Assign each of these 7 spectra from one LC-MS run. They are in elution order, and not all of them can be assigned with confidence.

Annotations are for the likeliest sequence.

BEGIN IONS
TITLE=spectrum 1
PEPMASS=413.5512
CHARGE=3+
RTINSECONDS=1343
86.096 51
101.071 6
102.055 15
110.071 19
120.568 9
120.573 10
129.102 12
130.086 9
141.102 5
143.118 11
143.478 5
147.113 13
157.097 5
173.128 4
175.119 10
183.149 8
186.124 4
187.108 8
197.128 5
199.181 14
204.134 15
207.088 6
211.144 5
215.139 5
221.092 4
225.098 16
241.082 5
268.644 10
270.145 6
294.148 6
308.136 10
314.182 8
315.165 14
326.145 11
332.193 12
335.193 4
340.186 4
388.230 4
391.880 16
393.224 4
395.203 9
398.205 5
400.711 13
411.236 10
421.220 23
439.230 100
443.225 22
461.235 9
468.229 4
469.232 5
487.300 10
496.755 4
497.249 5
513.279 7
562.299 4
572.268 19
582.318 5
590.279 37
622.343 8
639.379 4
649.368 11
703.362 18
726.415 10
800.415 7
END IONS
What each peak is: 204.134: y1 +K[Carbamidomethyl]; 332.193: y2 +Q; 461.235: y3 +E; 590.279: y4 +E; 703.362: y5 +L; 800.415: y6 +P; 400.711: y6++; 225.098: b2 +HS; 326.145: b3 +T; 439.230: b4 +L; 268.644: b5++ +P; 649.368: b6 +L; 186.124: y1-H2O; 187.108: y1-NH3; 314.182: y2-H2O; 315.165: y2-NH3; 443.225: y3-H2O; 572.268: y4-H2O; 207.088: b2-H2O; 308.136: b3-H2O; 421.220: b4-H2O; 411.236: a4; 183.149: internal LP-CO; 197.128: internal TL-H2O; 211.144: internal LP; 215.139: internal TL; 340.186: internal PLE; 469.232: internal PLEE; 86.096: immonium L/I; 101.071: immonium Q; 102.055: immonium E; 110.071: immonium H
Best match: HSTLPLEEQK[Carbamidomethyl] (more likely than not, 65%)

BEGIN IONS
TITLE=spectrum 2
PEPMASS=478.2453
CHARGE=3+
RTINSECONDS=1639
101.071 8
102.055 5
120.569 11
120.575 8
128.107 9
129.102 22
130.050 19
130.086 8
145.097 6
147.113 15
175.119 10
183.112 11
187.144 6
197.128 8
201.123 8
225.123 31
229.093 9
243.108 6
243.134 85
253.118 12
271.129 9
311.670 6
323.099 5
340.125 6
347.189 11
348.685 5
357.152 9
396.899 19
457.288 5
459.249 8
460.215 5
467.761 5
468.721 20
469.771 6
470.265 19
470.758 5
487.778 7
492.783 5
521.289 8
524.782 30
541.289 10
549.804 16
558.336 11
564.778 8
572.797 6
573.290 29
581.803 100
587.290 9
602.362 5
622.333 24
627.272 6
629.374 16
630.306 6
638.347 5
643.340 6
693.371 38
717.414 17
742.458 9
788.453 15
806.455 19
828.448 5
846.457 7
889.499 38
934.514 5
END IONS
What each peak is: 147.113: y1 +K; 521.289: y4 +AM[Oxidation]R; 622.333: y5 +T; 311.670: y5++; 693.371: y6 +A; 347.189: y6++; 806.455: y7 +L; 934.514: y8 +Q; 467.761: y8++; 524.782: y9++ +N; 581.803: y10++ +N; 638.347: y11++ +L; 271.129: b2 +[Acetyl]-DL; 627.272: b5 +NNQ; 129.102: y1-H2O; 130.086: y1-NH3; 457.288: y4-CH4SO; 558.336: y5-CH4SO; 629.374: y6-CH4SO; 742.458: y7-CH4SO; 459.249: y8-NH3++; 492.783: y9-CH4SO++; 549.804: y10-CH4SO++; 572.797: y10-H2O++; 573.290: y10-NH3++; 253.118: b2-H2O; 130.050: a1; 243.134: a2; 229.093: internal NN; 243.108: internal NQ; 357.152: internal NNQ; 101.071: immonium Q
Best match: [Acetyl]-DLNNQLATAM[Oxidation]RK (more likely than not, 80%)

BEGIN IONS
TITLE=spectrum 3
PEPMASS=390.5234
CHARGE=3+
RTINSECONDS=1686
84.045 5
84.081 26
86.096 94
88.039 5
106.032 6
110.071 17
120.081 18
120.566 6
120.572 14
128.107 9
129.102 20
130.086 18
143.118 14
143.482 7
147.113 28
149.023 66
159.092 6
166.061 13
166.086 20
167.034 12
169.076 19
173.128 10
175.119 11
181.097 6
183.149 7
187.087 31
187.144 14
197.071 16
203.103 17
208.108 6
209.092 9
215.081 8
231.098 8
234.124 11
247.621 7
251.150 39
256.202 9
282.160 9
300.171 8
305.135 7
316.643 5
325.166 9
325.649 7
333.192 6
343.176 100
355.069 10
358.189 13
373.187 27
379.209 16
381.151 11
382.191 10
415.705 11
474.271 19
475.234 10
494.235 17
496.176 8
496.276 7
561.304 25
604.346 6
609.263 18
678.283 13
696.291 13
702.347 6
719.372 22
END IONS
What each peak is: none
Best match: not identified

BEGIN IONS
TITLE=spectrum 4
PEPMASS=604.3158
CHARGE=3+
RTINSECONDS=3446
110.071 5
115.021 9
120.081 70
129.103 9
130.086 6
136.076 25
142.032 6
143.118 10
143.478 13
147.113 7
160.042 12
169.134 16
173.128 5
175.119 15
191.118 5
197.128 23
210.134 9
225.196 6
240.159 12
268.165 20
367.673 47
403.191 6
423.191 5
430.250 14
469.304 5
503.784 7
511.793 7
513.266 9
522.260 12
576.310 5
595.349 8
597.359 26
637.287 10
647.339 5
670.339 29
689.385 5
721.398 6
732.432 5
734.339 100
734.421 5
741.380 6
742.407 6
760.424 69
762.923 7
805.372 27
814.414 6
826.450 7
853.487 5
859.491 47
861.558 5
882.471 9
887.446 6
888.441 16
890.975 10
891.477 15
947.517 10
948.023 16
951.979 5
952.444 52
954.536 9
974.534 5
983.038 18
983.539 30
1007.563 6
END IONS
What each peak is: none
Best match: no peptide assigned

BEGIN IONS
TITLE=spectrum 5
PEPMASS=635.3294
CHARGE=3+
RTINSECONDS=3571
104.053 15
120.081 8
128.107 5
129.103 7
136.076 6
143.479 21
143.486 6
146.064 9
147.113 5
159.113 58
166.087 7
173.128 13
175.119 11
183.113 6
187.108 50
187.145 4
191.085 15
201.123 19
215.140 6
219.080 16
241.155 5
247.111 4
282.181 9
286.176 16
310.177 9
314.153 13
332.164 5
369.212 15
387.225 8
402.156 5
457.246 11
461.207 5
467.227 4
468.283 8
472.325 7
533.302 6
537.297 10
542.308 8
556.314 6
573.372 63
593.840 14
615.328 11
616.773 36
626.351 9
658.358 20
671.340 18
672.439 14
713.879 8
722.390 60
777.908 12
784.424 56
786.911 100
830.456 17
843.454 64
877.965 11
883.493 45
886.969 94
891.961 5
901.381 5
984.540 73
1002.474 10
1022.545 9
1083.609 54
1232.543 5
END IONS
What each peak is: none
Best match: unknown

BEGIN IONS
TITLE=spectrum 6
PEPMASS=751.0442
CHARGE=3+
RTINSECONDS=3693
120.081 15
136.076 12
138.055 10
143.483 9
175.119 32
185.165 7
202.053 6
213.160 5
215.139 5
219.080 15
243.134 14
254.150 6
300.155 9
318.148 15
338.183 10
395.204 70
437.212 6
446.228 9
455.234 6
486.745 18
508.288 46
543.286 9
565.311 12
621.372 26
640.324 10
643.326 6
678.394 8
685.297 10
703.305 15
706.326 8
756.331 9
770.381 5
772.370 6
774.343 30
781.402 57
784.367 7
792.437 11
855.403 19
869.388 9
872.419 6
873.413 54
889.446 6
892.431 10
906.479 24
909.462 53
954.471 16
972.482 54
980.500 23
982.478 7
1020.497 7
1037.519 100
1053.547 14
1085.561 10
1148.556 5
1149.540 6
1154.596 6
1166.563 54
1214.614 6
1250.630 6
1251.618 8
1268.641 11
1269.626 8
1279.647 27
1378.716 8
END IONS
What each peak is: none
Best match: no peptide assigned

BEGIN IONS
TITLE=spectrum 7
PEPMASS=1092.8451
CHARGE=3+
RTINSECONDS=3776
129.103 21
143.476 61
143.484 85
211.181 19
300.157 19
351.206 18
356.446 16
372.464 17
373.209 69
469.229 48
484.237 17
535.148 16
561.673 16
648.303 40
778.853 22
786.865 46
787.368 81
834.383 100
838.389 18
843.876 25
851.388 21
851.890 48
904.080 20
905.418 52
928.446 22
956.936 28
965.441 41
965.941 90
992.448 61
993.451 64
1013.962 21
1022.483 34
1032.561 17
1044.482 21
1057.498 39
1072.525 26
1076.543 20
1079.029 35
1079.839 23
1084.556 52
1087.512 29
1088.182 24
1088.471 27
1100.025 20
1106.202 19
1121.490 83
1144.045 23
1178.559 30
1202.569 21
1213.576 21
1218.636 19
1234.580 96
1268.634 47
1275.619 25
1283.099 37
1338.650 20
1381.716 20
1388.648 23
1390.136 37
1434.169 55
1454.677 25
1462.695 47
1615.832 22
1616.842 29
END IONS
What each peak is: 373.209: y3 +PEK; 648.303: y5 +M[Oxidation]Q; 834.383: y6 +W; 905.418: y7 +A; 992.448: y8 +S; 1121.490: y9 +E; 1234.580: y10 +I; 1462.695: y12 +DI; 786.865: b14++; 851.388: b15++ +E; 965.441: b17++ +LD; 1388.648: b24++; 129.103: y1-H2O; 484.237: y4-NH3; 1057.498: y9-CH4SO; 956.936: b17-NH3++; 1213.576: b22-NH3++; 787.368: b14++ 13C; 965.941: b17++ 13C; 993.451: y8 13C
Best match: IIDDLENK[Formyl]TMADNAELDIIESAWM[Oxidation]QPEK (less likely, 30%)

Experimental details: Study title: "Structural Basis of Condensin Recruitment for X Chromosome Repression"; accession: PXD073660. Sample source (organism): Caenorhabditis elegans. Recombinant proteins cross-linked with 0.5 mM BS3, cross-linked bands excised from SDS-PAGE, in-gel trypsin digest; Vanquish Neo with 50 cm µPAC Neo column, 60 min gradient; Orbitrap Ascend DDA, stepped HCD. Sample details: treatment: BS3 cross-linking; dose: 0.5 mM BS3; extract: in-gel trypsin digest of cross-linked bands. Proteins were cut into peptides with trypsin. The experiment used Orbitrap Ascend as its mass spectrometer.